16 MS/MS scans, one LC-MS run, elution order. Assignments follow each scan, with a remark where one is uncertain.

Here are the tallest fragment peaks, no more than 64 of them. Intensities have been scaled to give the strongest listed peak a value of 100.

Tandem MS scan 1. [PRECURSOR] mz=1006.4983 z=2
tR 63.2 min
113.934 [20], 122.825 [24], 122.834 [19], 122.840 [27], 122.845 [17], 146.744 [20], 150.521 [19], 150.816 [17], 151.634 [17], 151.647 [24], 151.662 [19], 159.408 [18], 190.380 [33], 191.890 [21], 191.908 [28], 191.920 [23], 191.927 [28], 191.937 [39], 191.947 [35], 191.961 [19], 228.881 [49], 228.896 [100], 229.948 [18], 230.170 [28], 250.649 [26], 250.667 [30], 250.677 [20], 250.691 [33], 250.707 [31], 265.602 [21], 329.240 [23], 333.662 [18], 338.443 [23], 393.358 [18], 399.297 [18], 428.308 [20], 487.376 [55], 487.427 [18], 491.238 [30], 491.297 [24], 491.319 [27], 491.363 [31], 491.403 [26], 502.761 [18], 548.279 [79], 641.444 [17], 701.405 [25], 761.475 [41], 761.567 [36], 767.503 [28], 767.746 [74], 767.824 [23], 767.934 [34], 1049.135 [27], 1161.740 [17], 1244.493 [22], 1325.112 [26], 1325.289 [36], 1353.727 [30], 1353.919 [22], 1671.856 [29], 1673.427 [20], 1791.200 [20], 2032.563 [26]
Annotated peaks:
m/z 230.170: intact tag
m/z 329.240: b1
m/z 428.308: b2
m/z 548.279: y5
m/z 701.405: b5
Peptide: (tmt)-VVSADGNTQTFN(deam)SQGTR
Chance of being right: 0.30

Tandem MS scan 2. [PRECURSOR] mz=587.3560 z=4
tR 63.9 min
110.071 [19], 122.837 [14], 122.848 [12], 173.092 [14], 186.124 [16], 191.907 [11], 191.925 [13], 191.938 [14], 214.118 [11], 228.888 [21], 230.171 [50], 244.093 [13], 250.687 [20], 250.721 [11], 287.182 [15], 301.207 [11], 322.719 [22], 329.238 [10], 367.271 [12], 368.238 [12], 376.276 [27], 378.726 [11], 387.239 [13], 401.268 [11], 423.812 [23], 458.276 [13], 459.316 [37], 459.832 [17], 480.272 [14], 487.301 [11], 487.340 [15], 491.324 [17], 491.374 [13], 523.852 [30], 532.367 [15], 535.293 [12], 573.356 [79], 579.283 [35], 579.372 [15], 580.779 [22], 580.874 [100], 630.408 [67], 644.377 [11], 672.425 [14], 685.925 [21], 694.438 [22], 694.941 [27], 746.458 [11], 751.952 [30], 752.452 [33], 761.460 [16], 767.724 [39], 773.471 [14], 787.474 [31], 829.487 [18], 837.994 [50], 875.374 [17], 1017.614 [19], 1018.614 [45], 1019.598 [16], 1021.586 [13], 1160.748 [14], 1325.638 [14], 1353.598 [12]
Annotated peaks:
m/z 173.092: internal TA
m/z 186.124: internal NV-CO
m/z 214.118: internal NV
m/z 230.171: intact tag
m/z 244.093: internal DQ
m/z 287.182: b3++
m/z 367.271: y2++
m/z 376.276: y1
m/z 378.726: b5-NH3++
m/z 387.239: b5++
m/z 423.812: y3++
m/z 459.316: b2
m/z 480.272: b7++
m/z 523.852: y5++
m/z 535.293: b8-H2O++
m/z 573.356: b3
m/z 580.874: y6++
m/z 630.408: y7++
m/z 672.425: b4
m/z 685.925: y8-NH3++
m/z 694.438: y8++
m/z 694.941: y8++ 13C
m/z 751.952: y9++
m/z 752.452: y9++ 13C
m/z 773.471: b5
m/z 787.474: y10++
m/z 829.487: y11-NH3++
m/z 837.994: y11++
m/z 1160.748: y6
Peptide: TK(tmt)NVTADQVNEAIK(tmt)K(tmt)
Chance of being right: 0.99
Calculated mass: 2345.3887 Da | Precursor mass error: +2.6 ppm | Intensity explained: 58% | Order not fixed by the main ion series: T1-K2, E11-A12

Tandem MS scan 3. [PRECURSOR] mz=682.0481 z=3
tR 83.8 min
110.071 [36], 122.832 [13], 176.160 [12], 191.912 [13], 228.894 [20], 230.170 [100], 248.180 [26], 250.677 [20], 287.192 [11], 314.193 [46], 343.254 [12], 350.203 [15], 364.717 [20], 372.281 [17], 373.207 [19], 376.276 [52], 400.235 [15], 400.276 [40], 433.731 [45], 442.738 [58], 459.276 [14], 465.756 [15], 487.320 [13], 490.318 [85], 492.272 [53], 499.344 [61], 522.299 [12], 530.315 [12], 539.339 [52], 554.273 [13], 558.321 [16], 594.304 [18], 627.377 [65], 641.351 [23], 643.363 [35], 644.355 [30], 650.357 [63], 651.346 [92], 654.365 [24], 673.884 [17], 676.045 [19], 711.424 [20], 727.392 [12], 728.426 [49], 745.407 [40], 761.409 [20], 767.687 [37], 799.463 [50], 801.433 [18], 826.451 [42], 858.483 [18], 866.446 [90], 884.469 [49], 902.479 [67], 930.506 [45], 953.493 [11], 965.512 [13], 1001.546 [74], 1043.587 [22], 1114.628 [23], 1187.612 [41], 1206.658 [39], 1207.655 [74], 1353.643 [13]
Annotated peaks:
m/z 110.071: immonium H
m/z 230.170: intact tag
m/z 314.193: y3++
m/z 343.254: b1
m/z 364.717: y4++
m/z 376.276: y1
m/z 400.235: y5++
m/z 465.756: y6++
m/z 490.318: y2
m/z 522.299: y7++
m/z 627.377: y3
m/z 643.363: b4
m/z 676.045: parent-H2O+++
m/z 728.426: y4
m/z 799.463: y5
m/z 801.433: b6
m/z 884.469: b7-H2O
m/z 902.479: b7
m/z 930.506: y6
m/z 1001.546: b8
m/z 1043.587: y7
m/z 1114.628: b9
Peptide: (tmt)-INAN(deam)GTTVIMATHNK(tmt)
Chance of being right: 0.90
Alternatives: (tmt)-IN(deam)ANGTTVIMATHNK(tmt) (prob. 0.10)
The doubt is over which residue is modified.
Calculated mass: 2043.1189 Da | Precursor mass error: +1.8 ppm | Intensity explained: 42% | Order not fixed by the main ion series: N2-N4, G5-T6

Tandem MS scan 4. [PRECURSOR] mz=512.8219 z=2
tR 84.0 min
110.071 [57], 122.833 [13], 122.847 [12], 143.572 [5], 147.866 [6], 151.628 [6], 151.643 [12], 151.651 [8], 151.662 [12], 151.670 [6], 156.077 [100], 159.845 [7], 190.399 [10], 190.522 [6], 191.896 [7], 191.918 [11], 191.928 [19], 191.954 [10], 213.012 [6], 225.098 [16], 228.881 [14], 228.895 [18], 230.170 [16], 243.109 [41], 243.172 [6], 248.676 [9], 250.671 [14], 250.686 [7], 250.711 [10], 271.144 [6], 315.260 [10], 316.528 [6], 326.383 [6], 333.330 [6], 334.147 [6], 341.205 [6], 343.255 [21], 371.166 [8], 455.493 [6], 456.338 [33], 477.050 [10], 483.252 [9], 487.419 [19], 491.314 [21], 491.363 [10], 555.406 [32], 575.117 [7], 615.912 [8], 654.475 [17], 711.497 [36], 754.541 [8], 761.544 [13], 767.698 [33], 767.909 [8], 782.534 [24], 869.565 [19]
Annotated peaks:
m/z 110.071: immonium H
m/z 156.077: y1
m/z 225.098: y2-H2O
m/z 230.170: intact tag
m/z 243.109: y2
m/z 315.260: a1
m/z 343.255: b1
m/z 371.166: y4
m/z 456.338: b2
m/z 555.406: b3
m/z 654.475: b4
m/z 711.497: b5
m/z 754.541: a6
m/z 782.534: b6
m/z 869.565: b7
Peptide: (tmt)-IIVVGASH
Chance of being right: 0.99
Calculated mass: 1023.6280 Da | Precursor mass error: +1.2 ppm | Intensity explained: 52% | Specificity: one end was not made by the enzyme | Order not fixed by the main ion series: none

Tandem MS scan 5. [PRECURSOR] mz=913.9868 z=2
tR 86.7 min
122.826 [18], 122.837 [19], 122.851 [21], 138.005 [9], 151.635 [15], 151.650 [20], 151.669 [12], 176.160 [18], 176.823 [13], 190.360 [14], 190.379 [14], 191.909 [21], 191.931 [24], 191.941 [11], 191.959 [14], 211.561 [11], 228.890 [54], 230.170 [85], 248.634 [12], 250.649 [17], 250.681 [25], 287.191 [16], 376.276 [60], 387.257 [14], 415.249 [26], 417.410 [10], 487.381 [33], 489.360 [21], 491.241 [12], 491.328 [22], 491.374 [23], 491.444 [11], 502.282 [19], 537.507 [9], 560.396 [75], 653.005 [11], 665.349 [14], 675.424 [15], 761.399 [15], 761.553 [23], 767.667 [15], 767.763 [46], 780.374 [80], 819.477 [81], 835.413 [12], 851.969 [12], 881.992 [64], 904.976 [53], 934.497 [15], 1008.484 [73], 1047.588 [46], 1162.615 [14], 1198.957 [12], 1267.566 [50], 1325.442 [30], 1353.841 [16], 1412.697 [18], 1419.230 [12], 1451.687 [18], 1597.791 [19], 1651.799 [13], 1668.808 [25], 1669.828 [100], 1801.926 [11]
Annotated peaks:
m/z 230.170: intact tag
m/z 287.191: b1
m/z 376.276: y1
m/z 387.257: a2
m/z 415.249: b2
m/z 489.360: y2
m/z 502.282: b3
m/z 560.396: y3
m/z 665.349: b4
m/z 675.424: y4
m/z 780.374: b5
m/z 819.477: y6
m/z 904.976: parent-H2O++
m/z 934.497: y7
m/z 1008.484: b7
m/z 1047.588: y8
m/z 1162.615: y9
m/z 1267.566: b10
m/z 1451.687: b12
Peptide: (tmt)-GQSYDLN(deam)GSDALK(tmt)
Chance of being right: 0.99
Calculated mass: 1825.9464 Da | Precursor mass error: +6.9 ppm | Intensity explained: 45% | Order not fixed by the main ion series: G8-S9

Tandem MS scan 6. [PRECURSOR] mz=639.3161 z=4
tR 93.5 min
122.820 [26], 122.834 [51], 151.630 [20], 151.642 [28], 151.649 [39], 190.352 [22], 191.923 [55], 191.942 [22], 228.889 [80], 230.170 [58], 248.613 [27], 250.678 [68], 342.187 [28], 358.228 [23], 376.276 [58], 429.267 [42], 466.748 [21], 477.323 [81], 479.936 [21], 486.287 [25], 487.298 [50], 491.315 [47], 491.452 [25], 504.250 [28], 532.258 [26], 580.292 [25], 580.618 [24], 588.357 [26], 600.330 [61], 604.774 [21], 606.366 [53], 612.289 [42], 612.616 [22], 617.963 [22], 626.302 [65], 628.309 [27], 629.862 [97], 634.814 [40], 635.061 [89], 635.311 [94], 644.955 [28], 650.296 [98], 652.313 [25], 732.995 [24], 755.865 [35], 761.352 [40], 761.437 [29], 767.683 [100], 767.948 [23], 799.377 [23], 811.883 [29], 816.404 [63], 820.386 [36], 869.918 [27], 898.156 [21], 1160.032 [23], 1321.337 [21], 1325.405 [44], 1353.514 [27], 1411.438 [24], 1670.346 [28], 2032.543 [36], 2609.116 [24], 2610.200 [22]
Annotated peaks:
m/z 230.170: intact tag
m/z 358.228: b1
m/z 376.276: y1
m/z 429.267: b2
m/z 466.748: y6++
m/z 477.323: y2
m/z 486.287: b3
m/z 588.357: y3-H2O
m/z 600.330: b4
m/z 606.366: y3
m/z 634.814: parent-H2O++++
m/z 635.061: parent-NH3++++
m/z 635.311: parent-NH3++++ 13C
m/z 755.865: y12++
m/z 799.377: b6-NH3
m/z 811.883: y13-NH3++
m/z 816.404: b6
m/z 820.386: y13++
Peptide: (tmt)-QAGNTDVEAVALGEPNDETK(tmt) with a potassium ion in place of a proton (+37.956 Da) (unlocalised)
Chance of being right: 0.90

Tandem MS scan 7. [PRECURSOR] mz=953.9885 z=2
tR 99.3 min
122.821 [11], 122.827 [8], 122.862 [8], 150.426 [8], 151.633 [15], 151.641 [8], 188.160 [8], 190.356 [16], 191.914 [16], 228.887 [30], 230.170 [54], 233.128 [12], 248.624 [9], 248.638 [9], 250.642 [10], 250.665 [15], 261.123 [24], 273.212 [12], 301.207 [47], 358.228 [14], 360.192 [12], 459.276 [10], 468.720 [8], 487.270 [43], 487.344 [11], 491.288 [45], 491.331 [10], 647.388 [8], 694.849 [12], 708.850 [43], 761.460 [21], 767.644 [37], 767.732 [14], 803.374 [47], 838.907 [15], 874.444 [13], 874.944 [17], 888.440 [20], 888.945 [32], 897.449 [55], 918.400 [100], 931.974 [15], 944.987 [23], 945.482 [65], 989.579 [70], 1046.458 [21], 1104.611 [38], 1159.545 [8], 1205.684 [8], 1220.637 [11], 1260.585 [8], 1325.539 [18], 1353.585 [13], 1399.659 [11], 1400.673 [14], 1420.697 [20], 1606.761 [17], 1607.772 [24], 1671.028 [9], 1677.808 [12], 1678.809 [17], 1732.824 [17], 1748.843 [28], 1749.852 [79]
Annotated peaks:
m/z 230.170: intact tag
m/z 233.128: internal PY-CO
m/z 261.123: internal PY
m/z 273.212: a1
m/z 301.207: b1
m/z 358.228: b2
m/z 360.192: internal PYV
m/z 459.276: a3
m/z 487.270: b3
m/z 491.288: y4
m/z 647.388: y5
m/z 708.850: b11++
m/z 803.374: b6
m/z 838.907: b13++
m/z 888.440: b14++
m/z 888.945: b14++ 13C
m/z 918.400: b7
m/z 944.987: parent-H2O++
m/z 945.482: parent-NH3++
m/z 989.579: y8
m/z 1046.458: b8
m/z 1104.611: y9
m/z 1159.545: b9
m/z 1260.585: b10
m/z 1399.659: b11-NH3
m/z 1400.673: b11-NH3 13C
m/z 1420.697: y12
m/z 1606.761: y14
m/z 1607.772: y14 13C
Peptide: (tmt)-AGESNDDQLTRPYVL
Chance of being right: 0.99
Calculated mass: 1905.9635 Da | Precursor mass error: -0.6 ppm | Intensity explained: 59% | Specificity: one end was not made by the enzyme | Order not fixed by the main ion series: S4-D6, P12-Y13

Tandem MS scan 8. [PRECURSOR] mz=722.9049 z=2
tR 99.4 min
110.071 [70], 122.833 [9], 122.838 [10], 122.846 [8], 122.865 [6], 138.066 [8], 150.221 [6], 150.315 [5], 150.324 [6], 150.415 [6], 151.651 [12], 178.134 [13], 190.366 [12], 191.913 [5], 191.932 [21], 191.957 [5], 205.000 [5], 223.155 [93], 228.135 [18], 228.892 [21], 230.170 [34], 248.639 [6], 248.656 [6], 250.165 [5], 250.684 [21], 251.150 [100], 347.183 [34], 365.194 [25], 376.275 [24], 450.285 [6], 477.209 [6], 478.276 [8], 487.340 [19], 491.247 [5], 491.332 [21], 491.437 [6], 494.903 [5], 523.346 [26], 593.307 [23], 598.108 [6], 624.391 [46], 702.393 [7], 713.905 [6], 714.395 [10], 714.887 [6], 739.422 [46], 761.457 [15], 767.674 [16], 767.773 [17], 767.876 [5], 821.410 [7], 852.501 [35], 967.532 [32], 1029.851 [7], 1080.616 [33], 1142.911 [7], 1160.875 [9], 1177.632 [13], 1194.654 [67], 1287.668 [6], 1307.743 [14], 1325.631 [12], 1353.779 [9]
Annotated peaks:
m/z 110.071: immonium H
m/z 223.155: a2
m/z 228.135: internal LN
m/z 230.170: intact tag
m/z 251.150: b2
m/z 347.183: b3-H2O
m/z 365.194: b3
m/z 376.275: y1
m/z 450.285: a4
m/z 478.276: b4
m/z 523.346: y2
m/z 593.307: b5
m/z 624.391: y3
m/z 713.905: parent-H2O++
m/z 714.395: parent-NH3++
m/z 739.422: y4
m/z 821.410: b7
m/z 852.501: y5
m/z 967.532: y6
m/z 1080.616: y7
m/z 1177.632: y8-NH3
m/z 1194.654: y8
m/z 1307.743: y9
Peptide: HLNLDIDTFK(tmt)
Chance of being right: 0.99
Calculated mass: 1443.7925 Da | Precursor mass error: +1.9 ppm | Intensity explained: 67% | Order not fixed by the main ion series: none

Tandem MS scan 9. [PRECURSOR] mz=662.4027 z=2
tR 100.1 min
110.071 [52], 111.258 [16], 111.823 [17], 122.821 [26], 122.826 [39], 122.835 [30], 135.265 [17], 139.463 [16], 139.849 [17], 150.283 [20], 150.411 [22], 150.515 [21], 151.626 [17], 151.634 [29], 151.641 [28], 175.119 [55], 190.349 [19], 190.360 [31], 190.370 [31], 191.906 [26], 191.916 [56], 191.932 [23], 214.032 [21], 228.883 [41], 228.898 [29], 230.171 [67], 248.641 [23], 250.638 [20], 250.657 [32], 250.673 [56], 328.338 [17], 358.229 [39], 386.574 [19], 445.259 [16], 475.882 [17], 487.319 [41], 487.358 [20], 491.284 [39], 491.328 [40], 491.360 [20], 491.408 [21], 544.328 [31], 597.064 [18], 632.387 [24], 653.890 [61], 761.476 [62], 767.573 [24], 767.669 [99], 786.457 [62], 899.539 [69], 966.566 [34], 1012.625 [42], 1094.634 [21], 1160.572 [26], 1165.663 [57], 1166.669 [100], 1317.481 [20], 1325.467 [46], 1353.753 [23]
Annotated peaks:
m/z 110.071: immonium H
m/z 175.119: y1
m/z 230.171: intact tag
m/z 358.229: b1
m/z 445.259: b2
m/z 544.328: b3
m/z 653.890: parent-NH3++
m/z 786.457: b5
m/z 899.539: b6
m/z 966.566: y8
m/z 1012.625: b7
Peptide: (tmt)-QSVLELLHR
Chance of being right: 0.99
Calculated mass: 1322.7873 Da | Precursor mass error: +2.7 ppm | Intensity explained: 26% | Specificity: one end was not made by the enzyme | Order not fixed by the main ion series: L4-E5

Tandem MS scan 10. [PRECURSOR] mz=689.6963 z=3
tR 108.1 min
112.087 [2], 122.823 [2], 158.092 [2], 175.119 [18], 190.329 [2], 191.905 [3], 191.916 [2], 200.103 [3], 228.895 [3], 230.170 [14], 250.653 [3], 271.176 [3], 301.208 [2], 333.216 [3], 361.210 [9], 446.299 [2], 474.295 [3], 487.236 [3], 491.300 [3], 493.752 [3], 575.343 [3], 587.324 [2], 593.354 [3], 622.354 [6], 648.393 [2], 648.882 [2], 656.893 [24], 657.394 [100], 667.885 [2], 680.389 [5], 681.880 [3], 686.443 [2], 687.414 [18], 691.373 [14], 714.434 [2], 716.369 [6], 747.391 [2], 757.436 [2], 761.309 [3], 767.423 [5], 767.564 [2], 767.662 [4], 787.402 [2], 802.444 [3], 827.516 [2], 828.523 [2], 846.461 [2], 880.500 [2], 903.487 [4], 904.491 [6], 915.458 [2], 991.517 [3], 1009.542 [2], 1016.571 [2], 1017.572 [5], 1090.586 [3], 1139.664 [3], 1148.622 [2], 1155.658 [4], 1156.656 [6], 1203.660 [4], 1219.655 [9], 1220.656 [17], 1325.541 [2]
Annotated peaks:
m/z 112.087: immonium R-NH3
m/z 158.092: y1-NH3
m/z 175.119: y1
m/z 230.170: intact tag
m/z 587.324: b3
m/z 716.369: b4
m/z 767.423: y7
m/z 787.402: b5
m/z 880.500: y8
m/z 915.458: b6
m/z 1009.542: y9
Peptide: (tmt)-EDLEAQAAELGIADHVR selected as M+1
Chance of being right: 0.90
Calculated mass: 2065.0643 Da | Intensity explained: 15% | Order not fixed by the main ion series: E1-L3, G11-V16

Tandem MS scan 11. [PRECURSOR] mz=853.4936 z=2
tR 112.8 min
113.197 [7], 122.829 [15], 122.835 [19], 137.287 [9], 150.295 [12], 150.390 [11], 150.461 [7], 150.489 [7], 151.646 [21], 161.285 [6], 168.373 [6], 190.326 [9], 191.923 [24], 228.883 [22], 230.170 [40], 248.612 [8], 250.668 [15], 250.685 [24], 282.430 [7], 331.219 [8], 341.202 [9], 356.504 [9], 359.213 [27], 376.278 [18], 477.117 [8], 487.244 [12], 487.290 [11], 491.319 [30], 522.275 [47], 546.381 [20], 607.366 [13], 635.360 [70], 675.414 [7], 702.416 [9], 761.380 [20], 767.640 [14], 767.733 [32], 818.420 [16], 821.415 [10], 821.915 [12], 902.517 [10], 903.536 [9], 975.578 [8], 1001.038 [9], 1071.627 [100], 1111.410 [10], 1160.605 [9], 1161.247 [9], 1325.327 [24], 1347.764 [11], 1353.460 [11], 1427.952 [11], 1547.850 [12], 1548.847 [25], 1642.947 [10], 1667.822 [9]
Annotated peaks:
m/z 230.170: intact tag
m/z 331.219: a1
m/z 359.213: b1
m/z 376.278: y1
m/z 522.275: b2
m/z 546.381: y3
m/z 607.366: a3
m/z 635.360: b3
m/z 902.517: b6
m/z 903.536: y6
m/z 1071.627: y8
m/z 1160.605: b8
m/z 1347.764: y10
Peptide: (tmt)-EYIPAVEQ(deam)GLK(tmt)
Chance of being right: 0.99
Calculated mass: 1704.9704 Da | Precursor mass error: +1.3 ppm | Intensity explained: 40% | Order not fixed by the main ion series: P4-A5, E7-Q8, G9-L10

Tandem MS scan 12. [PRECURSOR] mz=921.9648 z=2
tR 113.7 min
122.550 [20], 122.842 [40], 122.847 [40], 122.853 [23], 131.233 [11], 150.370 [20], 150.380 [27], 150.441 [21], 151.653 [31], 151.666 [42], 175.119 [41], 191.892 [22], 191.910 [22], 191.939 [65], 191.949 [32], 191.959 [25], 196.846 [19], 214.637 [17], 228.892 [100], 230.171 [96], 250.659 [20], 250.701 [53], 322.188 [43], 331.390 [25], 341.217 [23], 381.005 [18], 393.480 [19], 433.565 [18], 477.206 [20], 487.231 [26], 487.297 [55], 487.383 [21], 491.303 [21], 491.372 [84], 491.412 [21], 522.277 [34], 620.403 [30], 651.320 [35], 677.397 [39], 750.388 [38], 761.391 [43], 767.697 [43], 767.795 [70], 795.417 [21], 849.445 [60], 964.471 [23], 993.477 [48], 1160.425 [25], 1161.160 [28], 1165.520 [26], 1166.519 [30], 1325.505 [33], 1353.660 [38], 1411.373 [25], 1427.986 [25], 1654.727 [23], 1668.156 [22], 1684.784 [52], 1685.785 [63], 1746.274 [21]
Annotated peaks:
m/z 175.119: y1
m/z 230.171: intact tag
m/z 322.188: y2
m/z 522.277: b2
m/z 651.320: b3
m/z 677.397: y5
m/z 750.388: b4
m/z 849.445: y7
m/z 964.471: y8
m/z 993.477: b6
m/z 1165.520: b8
m/z 1166.519: b8 13C
Peptide: (tmt)-EYEVQDGDIIEFR selected as M+1
Chance of being right: 0.99
Calculated mass: 1840.9046 Da | Intensity explained: 25% | Order not fixed by the main ion series: E1-Y2, G7-D8, I9-E11

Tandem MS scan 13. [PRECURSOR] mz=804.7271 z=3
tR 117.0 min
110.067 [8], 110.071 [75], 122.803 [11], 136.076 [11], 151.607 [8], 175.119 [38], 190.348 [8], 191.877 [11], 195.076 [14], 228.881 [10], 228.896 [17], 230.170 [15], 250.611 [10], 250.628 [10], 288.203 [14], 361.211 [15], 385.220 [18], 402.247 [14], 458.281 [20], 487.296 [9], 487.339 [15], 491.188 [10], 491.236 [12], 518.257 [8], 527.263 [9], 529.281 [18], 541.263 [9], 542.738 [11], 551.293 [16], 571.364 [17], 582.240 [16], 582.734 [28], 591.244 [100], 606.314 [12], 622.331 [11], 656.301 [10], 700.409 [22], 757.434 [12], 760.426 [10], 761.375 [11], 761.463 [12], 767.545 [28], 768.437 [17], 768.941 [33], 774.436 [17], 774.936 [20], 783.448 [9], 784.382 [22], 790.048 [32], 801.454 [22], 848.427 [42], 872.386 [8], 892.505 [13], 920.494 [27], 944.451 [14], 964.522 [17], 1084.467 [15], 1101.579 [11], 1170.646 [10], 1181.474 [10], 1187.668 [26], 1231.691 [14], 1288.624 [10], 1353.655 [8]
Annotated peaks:
m/z 110.071: immonium H
m/z 136.076: immonium Y
m/z 175.119: y1
m/z 230.170: intact tag
m/z 288.203: y2
m/z 385.220: y3-NH3
m/z 402.247: y3
m/z 458.281: b2
m/z 542.738: y9++
m/z 551.293: b7++
m/z 571.364: b3
m/z 591.244: y10-NH3++
m/z 622.331: y5
m/z 656.301: y11++
m/z 700.409: b4
m/z 783.448: b5-H2O
m/z 801.454: b5
m/z 872.386: y7
m/z 964.522: b6
m/z 1084.467: y9
m/z 1101.579: b7
m/z 1181.474: y10-NH3
Peptide: (tmt)-DLIETYHLNPDPEGYNLR with an aluminium ion in place of three protons (+23.958 Da) (unlocalised)
Chance of being right: 0.90

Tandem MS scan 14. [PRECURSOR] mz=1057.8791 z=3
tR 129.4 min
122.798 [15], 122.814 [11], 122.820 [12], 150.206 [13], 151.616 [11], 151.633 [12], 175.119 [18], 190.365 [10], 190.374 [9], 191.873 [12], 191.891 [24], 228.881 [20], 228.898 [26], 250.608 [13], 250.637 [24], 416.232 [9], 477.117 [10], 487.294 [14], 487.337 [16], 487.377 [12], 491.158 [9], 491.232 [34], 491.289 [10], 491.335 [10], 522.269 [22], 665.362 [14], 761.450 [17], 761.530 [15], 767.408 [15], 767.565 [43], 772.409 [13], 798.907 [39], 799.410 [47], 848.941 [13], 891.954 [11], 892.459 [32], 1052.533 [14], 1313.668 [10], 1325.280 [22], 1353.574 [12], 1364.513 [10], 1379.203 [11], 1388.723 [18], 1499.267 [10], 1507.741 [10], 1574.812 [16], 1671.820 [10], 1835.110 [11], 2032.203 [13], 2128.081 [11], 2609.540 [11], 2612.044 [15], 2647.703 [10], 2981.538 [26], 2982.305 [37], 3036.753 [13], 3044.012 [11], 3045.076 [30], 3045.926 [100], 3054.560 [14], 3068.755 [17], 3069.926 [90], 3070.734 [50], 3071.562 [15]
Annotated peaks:
m/z 175.119: y1
m/z 416.232: b2
m/z 522.269: b7++
m/z 665.362: y5
m/z 772.409: b5
m/z 798.907: b12++
m/z 799.410: b12++ 13C
m/z 891.954: b14++
m/z 892.459: b14++ 13C
m/z 1052.533: b17-NH3++
m/z 1388.723: y12
m/z 1574.812: y14
m/z 1671.820: y15-H2O
m/z 2128.081: y19
Peptide: (tmt)-ADLQDRDPEVLDVSPIQVNGDIVYDR selected as M+1
Chance of being right: 0.90
Calculated mass: 3169.6094 Da | Intensity explained: 22% | Order not fixed by the main ion series: A1-D2, L3-D5, R6-D7, P8-D12, V13-S14, P15-D21, I22-D25

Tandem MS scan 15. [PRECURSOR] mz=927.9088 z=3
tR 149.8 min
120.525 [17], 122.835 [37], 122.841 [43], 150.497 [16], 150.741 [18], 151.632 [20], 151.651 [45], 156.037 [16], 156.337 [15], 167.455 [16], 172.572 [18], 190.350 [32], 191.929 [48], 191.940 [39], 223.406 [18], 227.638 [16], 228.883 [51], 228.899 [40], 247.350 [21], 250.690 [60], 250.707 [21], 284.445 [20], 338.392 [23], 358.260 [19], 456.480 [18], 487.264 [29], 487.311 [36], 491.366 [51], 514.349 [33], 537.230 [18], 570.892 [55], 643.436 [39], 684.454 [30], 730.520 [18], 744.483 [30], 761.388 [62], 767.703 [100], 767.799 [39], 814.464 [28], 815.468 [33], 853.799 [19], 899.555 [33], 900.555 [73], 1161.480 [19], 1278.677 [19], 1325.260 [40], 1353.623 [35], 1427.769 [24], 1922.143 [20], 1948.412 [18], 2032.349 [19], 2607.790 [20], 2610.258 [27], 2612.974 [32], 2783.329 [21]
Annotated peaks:
m/z 514.349: b5++
m/z 570.892: b6++
m/z 643.436: y4
m/z 684.454: b8++
m/z 744.483: y5
Peptide: (tmt)-K(tmt)VDILIINPVDSSAITPAVK(tmt) selected as M+1
Chance of being right: 0.75

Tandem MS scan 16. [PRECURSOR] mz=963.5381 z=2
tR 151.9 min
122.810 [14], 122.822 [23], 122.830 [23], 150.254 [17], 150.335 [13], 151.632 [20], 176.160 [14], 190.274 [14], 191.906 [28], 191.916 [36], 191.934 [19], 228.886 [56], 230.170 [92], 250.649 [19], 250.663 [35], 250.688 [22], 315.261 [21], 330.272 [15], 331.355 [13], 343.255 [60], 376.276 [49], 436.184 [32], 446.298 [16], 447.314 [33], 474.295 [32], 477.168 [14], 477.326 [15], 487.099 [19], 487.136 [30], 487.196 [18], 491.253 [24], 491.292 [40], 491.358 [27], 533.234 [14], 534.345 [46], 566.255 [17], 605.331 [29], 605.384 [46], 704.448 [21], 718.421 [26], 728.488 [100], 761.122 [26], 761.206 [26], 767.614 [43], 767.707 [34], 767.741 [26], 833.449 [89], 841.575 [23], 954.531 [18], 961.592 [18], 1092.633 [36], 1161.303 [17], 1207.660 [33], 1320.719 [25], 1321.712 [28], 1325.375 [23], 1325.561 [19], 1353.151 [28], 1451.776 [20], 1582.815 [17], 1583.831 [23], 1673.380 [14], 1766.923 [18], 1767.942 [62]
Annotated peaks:
m/z 230.170: intact tag
m/z 315.261: a1
m/z 343.255: b1
m/z 376.276: y1
m/z 446.298: a2
m/z 474.295: b2
m/z 477.326: y2
m/z 534.345: y3
m/z 605.331: b3
m/z 605.384: y4
m/z 704.448: y5
m/z 718.421: b4
m/z 833.449: b5
m/z 954.531: parent-NH3++
m/z 961.592: y8
m/z 1092.633: y9
m/z 1207.660: y10
m/z 1451.776: y12
m/z 1582.815: y13
m/z 1583.831: y13 13C
Peptide: (tmt)-LMMLDMGSLVAGTK(tmt) selected as M+1
Chance of being right: 0.99
Calculated mass: 1924.0601 Da | Intensity explained: 38% | Order not fixed by the main ion series: G7-L9

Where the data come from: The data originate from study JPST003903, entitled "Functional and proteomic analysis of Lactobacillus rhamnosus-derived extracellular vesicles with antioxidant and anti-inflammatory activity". Sample from Lacticaseibacillus rhamnosus. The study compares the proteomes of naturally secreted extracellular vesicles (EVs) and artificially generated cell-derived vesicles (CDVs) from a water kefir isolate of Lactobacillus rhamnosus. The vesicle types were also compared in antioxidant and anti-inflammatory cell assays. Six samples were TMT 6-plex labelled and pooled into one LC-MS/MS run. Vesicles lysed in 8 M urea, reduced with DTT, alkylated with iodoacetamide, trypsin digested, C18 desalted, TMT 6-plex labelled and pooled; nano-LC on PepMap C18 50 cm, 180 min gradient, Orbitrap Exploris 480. Sample details: strain: BS-Pro-8 (KCTC 15876BP); material: bacterial vesicles (extracellular vesicles and cell-derived vesicles, pooled); method: TMT 6-plex, nano-LC C18, Orbitrap Exploris 480; tmt channels: extracellular vesicles and cell-derived vesicles. Proteolysis: trypsin. MS/MS fragmentation: HCD.